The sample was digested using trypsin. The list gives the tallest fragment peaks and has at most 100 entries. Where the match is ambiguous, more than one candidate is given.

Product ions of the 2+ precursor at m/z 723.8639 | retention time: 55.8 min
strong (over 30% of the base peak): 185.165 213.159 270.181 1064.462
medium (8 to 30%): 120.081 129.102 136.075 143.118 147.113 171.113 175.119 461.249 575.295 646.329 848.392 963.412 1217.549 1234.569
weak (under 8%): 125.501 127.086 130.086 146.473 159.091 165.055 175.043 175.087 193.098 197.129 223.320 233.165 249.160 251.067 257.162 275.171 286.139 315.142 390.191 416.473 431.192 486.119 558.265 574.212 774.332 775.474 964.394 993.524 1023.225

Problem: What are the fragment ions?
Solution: 147.11 is y1+, 275.17 is y2+, 461.25 is y3+, 575.30 is y4+, 646.33 is y5+, 848.39 is y7+, 963.41 is y8+, 1064.46 is y9+, 1234.57 is y11+, 213.16 is b2+, 270.18 is b3+, 129.10 is y1-H2O+, 130.09 is y1-NH3+, 257.16 is y2-H2O+, 558.27 is y4-NH3+, 1217.55 is y11-NH3+, 185.17 is a2+, 143.12 is int(GL-CO), 171.11 is int(GL), 315.14 is int(WQ), 159.09 is immonium W

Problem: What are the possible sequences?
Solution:
- IVGLTDSDANWQK 99%